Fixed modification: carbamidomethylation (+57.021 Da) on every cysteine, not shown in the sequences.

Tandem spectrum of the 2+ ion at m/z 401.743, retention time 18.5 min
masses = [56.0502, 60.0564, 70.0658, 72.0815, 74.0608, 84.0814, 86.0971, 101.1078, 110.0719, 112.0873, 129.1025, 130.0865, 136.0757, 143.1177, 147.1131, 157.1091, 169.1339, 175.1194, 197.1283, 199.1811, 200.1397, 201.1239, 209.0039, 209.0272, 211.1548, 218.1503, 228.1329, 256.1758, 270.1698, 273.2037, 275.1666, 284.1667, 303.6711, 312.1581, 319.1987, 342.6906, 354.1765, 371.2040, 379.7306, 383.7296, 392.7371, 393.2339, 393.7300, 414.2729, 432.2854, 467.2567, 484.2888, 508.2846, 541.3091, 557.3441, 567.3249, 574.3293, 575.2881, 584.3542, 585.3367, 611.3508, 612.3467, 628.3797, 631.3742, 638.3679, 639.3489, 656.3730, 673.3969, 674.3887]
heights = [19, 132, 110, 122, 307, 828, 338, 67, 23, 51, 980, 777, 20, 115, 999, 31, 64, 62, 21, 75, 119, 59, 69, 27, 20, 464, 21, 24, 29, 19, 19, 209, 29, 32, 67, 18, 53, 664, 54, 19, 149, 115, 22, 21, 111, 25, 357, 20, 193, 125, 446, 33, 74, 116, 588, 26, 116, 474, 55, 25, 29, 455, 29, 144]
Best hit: RVDLTAK (99%)
Mods: none | Molecular formula: C34H63N11O11 | Theoretical neutral mass: 801.4709 Da | Share of listed intensity explained: 83% | Bonds covered: 5 of 6 | Neutral mass: 801.471 Da | Order not shown by the fragments: R1-V2
Explained peaks: 72.0815 [imm V] | 74.0608 [imm T] | 84.0814 [imm K-NH3] | 86.0971 [imm L/I] | 101.1078 [imm K] | 112.0873 [imm R-NH3] | 129.1025 [y1-H2O] | 130.0865 [y1-NH3] | 147.1131 [y1] | 200.1397 [y2-H2O] | 201.1239 [y2-NH3] | 218.1503 [y2] | 256.1758 [b2] | 284.1667 [b5-H2O++] | 319.1987 [y3] | 354.1765 [b3-NH3] | 371.2040 [b3] | 392.7371 [prec-H2O++] | 393.2339 [prec-NH3++] | 414.2729 [y4-H2O] | 432.2854 [y4] | 484.2888 [b4] | 557.3441 [a5] | 567.3249 [b5-H2O] | 585.3367 [b5] | 628.3797 [a6] | 638.3679 [b6-H2O] | 639.3489 [b6-NH3] | 656.3730 [b6]

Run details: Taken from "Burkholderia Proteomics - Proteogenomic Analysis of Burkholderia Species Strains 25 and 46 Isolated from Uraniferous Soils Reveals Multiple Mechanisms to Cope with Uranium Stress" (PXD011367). The biological source of the sample is Burkholderia sp. H5.7(2011). Experimental condition: strain: SRS-46; genome: SAMN08567954; material: cells; treatment: untreated (no uranium); dose: 0 µM uranium; time: 1 day; medium: 4 M medium with 0.04% yeast extract. The protease here was trypsin. Note that the instrument was Q Exactive.